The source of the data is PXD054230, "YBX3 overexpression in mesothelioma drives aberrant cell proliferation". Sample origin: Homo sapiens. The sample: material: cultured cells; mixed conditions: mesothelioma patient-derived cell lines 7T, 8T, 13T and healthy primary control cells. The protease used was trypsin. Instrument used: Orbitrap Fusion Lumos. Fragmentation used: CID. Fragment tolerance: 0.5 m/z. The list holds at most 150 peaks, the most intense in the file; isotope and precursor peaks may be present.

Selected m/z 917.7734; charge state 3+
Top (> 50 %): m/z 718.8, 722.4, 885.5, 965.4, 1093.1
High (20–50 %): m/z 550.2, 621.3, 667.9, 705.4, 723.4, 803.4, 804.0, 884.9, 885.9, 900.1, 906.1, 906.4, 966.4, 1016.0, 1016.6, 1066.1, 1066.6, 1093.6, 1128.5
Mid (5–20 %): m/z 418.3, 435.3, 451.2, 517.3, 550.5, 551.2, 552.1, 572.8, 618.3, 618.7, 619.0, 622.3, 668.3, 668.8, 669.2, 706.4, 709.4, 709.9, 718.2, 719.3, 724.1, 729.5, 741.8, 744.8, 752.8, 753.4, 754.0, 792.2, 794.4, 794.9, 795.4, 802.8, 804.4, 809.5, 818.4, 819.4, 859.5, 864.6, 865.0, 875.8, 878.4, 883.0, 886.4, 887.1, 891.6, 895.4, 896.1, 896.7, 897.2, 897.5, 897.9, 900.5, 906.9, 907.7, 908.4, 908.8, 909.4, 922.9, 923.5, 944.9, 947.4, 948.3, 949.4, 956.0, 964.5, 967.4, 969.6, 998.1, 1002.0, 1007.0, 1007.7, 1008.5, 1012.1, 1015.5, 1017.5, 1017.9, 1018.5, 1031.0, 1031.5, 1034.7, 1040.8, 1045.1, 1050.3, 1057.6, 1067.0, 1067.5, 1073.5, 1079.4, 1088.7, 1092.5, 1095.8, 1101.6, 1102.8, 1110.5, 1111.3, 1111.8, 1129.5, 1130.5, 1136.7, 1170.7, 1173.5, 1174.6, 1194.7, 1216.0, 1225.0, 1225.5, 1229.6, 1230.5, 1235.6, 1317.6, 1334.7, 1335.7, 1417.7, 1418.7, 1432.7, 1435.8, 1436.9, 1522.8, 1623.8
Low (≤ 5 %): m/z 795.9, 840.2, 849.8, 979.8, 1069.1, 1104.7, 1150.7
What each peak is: 435.3 -> y3 +MER, 550.2 -> y4 +N[Deamidated], 621.3 -> y5 +A, 722.4 -> y6 +T, 908.4 -> y7 +W, 965.4 -> y8 +G, 1128.5 -> y9 +Y, 1229.6 -> y10 +T, 1417.7 -> y12 +TS, 895.4 -> y15++ +C[Carbamidomethyl]IV, 418.3 -> b1 +[TMTpro]-L, 517.3 -> b2 +V, 618.3 -> b3 +T, 705.4 -> b4 +S, 1235.6 -> b8, 1334.7 -> b9 +V, 667.9 -> b9++, 1435.8 -> b10 +T, 718.8 -> b10++, 1522.8 -> b11 +S, 1623.8 -> b12 +T, 1066.1 -> b16++, 1101.6 -> b17++ +A, 1225.0 -> b19++ +N[Deamidated]M, 1110.5 -> y9-H2O, 803.4 -> b12-H2O++, 884.9 -> b13-H2O++, 709.4 -> y12++ or b10-H2O++, 622.3 -> y5 13C, 706.4 -> b4 13C, 966.4 -> y8 13C, 1129.5 -> y9 13C, 1335.7 -> b9 13C, 1418.7 -> y12 13C
Candidate sequences:
- [TMTpro]-LVTSPC[Carbamidomethyl]C[Carbamidomethyl]IVTSTYGWTAN[Deamidated]MER	fairly confident
Mods: a TMTpro tag on the N-terminus, carbamidomethylation on C6, carbamidomethylation on C7 and deamidation on N18
Chemical formula: C112[13C]7H188N28[15N]2O38S3
Explained intensity: 34%
Bonds covered: 17 of 20
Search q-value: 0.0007
From protein: Heat shock protein HSP 90-alpha (HSP90AA1, P07900)
Position in protein: 592-612
Taxon: Homo sapiens
Stretches of unproven order: P5-C6, C7-I8, E20-R21